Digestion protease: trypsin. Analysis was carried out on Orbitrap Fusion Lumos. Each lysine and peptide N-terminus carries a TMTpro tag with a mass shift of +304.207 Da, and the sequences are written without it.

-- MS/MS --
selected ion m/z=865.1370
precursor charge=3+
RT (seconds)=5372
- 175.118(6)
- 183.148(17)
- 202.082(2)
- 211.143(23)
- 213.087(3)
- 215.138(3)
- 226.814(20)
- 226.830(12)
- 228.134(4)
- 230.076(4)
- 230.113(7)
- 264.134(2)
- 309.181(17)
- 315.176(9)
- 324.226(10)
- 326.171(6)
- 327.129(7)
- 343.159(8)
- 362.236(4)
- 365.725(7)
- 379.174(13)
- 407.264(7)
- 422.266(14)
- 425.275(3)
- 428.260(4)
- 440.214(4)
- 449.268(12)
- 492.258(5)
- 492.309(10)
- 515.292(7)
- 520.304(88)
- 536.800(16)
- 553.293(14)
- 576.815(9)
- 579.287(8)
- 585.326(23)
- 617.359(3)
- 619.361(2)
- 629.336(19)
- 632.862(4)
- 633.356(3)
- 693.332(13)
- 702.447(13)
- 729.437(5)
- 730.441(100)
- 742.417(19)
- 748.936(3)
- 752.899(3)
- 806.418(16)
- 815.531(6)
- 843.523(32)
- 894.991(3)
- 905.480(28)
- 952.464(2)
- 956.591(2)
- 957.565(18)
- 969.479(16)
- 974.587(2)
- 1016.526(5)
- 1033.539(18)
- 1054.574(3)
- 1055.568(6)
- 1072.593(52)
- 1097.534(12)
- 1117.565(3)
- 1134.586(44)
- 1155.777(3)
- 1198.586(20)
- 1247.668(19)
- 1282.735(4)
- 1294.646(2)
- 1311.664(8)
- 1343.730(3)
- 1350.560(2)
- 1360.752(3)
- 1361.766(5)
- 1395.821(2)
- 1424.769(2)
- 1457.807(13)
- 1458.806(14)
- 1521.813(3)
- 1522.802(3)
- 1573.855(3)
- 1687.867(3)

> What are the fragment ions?
175.118,y1+
379.174,y3+
492.258,y4+
579.287,y5+
693.332,y6+
806.418,y7+
969.479,y8+
1097.534,y9+
1198.586,y10+
1311.664,y11+
1424.769,y12+
1521.813,y13+
362.236,b1+
449.268,b2+
520.304,b3+
617.359,b4+
730.441,b5+
843.523,b6+
957.565,b7+
1072.593,b8+
1282.735,b10+
1395.821,b11+
315.176,y3-CH4SO+
428.260,y4-CH4SO+
515.292,y5-CH4SO+
629.336,y6-CH4SO+
742.417,y7-CH4SO+
905.480,y8-CH4SO+
952.464,y8-NH3+
1033.539,y9-CH4SO+
1134.586,y10-CH4SO+
1247.668,y11-CH4SO+
1294.646,y11-NH3+
1360.752,y12-CH4SO+
1457.807,y13-CH4SO+
752.899,y13-NH3++
1054.574,b8-H2O+
1055.568,b8-NH3+
492.309,a3+
702.447,a5+
815.531,a6+
183.148,internal PL-CO
202.082,internal NS
211.143,internal PL
213.087,internal DP
215.138,internal LT
228.134,internal IN
230.076,internal ND
230.113,internal TQ
324.226,internal PLI
326.171,internal DPL
327.129,internal NDP
343.159,internal IND
425.275,internal PLLT
440.214,internal INDP
553.293,internal PLIND
1458.806,y13-CH4SO+ isotope

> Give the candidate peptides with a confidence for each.
GSAPLINDPLLTQYINSLGM[+15.9949]R (almost certain, 99%)